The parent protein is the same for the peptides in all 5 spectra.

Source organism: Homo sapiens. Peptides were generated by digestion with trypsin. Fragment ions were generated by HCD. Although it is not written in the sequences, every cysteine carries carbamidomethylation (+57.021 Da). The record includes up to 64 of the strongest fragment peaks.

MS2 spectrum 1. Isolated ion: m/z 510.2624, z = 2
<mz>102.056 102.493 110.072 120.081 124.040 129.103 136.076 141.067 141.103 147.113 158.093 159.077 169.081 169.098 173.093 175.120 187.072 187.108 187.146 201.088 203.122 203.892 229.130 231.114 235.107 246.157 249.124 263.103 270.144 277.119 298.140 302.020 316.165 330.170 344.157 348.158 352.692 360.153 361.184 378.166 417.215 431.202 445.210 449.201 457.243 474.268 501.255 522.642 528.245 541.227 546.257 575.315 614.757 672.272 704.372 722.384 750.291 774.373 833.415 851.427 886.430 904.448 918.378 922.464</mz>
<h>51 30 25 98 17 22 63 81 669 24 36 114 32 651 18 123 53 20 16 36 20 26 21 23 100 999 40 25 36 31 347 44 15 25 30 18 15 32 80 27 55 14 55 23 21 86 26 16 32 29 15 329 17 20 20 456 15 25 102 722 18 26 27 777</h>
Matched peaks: y1 +R at 175.120, y2 +A at 246.157, y3 +D at 361.184, y4 +I at 474.268, y5 +T at 575.315, y6 +F at 722.384, y7 +E at 851.427, y8 +A at 922.464, b2 +PA at 169.098, b3 +E at 298.140, b4 +F at 445.210, b5 +T at 546.257, b7 +ID at 774.373, y1-NH3 at 158.093, y2-NH3 at 229.130, y3-NH3 at 344.157, y4-NH3 at 457.243, y6-H2O at 704.372, y6-H2O++ at 352.692, y7-H2O at 833.415, y7-H2O++ at 417.215, y8-H2O at 904.448, b5-H2O at 528.245, a2 at 141.103, a3 at 270.144, precursor-H2O++ at 501.255, DA-CO internal at 159.077, AE-CO internal at 173.093, DA internal at 187.072, AE internal at 201.088, FT-H2O internal at 231.114, FT internal at 249.124, EF internal at 277.119, AEF internal at 348.158, EFT-H2O internal at 360.153, EFT internal at 378.166, AEFT internal at 449.201, E immonium at 102.056, F immonium at 120.081
Sequences that fit: {"PAEFTIDAR": "confident, 99%"}

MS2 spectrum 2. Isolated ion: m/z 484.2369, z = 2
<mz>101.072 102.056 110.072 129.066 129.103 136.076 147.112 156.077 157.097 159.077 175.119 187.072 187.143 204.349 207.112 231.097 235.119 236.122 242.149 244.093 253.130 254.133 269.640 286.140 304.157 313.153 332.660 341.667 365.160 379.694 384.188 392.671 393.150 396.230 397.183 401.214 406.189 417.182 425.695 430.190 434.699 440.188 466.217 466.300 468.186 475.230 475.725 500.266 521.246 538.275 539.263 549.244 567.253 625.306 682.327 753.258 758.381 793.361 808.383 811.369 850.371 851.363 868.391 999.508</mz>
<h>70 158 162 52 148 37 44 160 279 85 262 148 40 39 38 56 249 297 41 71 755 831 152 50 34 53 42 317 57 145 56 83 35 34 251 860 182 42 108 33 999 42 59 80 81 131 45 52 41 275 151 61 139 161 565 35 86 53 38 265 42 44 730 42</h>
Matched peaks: y1 +R at 175.119, y3 +PE at 401.214, y4 +H at 538.275, y4++ at 269.640, y5 +S at 625.306, y5++ at 313.153, y6 +G at 682.327, y6++ at 341.667, y7 +E at 811.369, y7++ at 406.189, y8 +G at 868.391, y8++ at 434.699, b2 +VG at 157.097, b3 +E at 286.140, b5 +GS at 430.190, b6 +H at 567.253, b7++ +P at 332.660, y3-NH3 at 384.188, y4-NH3 at 521.246, y8-NH3 at 851.363, y8-H2O++ at 425.695, b6-H2O at 549.244, a2 at 129.103, precursor-H2O++ at 475.230, precursor-NH3++ at 475.725, GE-CO internal at 159.077, GE internal at 187.072, HP internal at 235.119, GEG internal at 244.093, E immonium at 102.056, H immonium at 110.072
Sequences that fit: {"VGEGSHPER": "probable, 90%"}

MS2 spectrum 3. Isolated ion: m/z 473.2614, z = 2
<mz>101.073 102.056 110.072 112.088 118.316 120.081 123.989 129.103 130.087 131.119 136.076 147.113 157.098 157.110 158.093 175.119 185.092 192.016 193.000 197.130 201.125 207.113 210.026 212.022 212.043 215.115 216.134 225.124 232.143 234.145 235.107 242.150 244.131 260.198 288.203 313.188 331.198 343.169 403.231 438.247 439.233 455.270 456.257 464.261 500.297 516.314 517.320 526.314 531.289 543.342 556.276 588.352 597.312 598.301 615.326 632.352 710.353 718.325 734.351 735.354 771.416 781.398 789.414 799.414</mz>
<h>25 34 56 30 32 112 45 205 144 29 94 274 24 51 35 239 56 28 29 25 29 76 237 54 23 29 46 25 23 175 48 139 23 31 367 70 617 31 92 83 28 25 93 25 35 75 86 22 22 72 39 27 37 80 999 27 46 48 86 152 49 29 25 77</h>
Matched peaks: y1 +K at 147.113, y2 +S at 234.145, y3 +P at 331.198, y7 at 789.414, b4 at 500.297, b5 +D at 615.326, b7 +PS at 799.414, y1-H2O at 129.103, y1-NH3 at 130.087, y2-H2O at 216.134, y3-H2O at 313.188, b5-H2O at 597.312, b5-NH3 at 598.301, b7-H2O at 781.398, a7 at 771.416, precursor-H2O++ at 464.261, PS-CO internal at 157.098, PS internal at 185.092, PV internal at 197.130, PVFDP internal at 556.276, R-NH3 immonium at 112.088, F immonium at 120.081
Sequences that fit: {"RPVFDPSK": "confident, 99%"}

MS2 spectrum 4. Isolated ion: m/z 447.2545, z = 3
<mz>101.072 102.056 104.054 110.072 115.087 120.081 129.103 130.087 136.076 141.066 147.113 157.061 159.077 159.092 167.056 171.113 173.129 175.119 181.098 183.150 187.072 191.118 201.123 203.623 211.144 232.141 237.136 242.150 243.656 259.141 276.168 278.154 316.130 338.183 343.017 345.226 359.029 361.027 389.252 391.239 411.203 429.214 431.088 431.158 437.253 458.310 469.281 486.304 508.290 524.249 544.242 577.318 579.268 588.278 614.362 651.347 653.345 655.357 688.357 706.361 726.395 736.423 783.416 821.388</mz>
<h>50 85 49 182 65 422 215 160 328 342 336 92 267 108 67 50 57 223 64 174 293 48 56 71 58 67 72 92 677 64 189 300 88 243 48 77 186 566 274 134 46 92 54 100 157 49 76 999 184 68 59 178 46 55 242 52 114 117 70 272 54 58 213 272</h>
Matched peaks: y1 +R at 175.119, y2 +T at 276.168, y3 +I at 389.252, y4 +P at 486.304, y4++ at 243.656, y6 +GA at 614.362, b2 +TV at 201.123, b3 +H at 338.183, b4 +V at 437.253, b5 +A at 508.290, b6 +F at 655.357, b7 +A at 726.395, b8 +G at 783.416, y2-NH3 at 259.141, y4-NH3 at 469.281, a2 at 173.129, VA internal at 171.113, PI-CO internal at 183.150, PI internal at 211.144, VH internal at 237.136, H immonium at 110.072, F immonium at 120.081
Sequences that fit: {"TVHVAFAGAPITR": "confident, 99%"}

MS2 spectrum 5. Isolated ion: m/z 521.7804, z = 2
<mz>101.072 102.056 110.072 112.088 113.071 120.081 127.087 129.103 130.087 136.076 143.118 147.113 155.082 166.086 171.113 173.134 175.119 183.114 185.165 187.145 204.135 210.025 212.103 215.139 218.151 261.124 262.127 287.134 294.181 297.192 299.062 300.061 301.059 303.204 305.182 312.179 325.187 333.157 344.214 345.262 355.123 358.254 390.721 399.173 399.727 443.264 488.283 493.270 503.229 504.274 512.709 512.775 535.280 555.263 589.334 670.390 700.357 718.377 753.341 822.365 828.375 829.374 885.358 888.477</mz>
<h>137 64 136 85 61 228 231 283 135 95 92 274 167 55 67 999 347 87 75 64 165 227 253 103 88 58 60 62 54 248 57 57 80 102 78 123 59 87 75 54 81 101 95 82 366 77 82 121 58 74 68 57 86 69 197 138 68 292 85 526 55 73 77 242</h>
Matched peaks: y1 +K at 147.113, y2 +G at 204.135, y3 +V at 303.204, y5 +GQ at 488.283, y6 +T at 589.334, y7 +E at 718.377, y9 +GL at 888.477, y10++ +P at 493.270, b2 +GP at 155.082, b3 +G at 212.103, b4 +L at 325.187, y1-H2O at 129.103, y1-NH3 at 130.087, y7-H2O at 700.357, a2 at 127.087, a4 at 297.192, precursor-H2O++ at 512.775, TGQ internal at 287.134, Q immonium at 101.072, E immonium at 102.056
Sequences that fit: {"GPGLETGQVGK": "confident, 99%"}

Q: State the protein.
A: Filamin-C (FLNC, Q14315).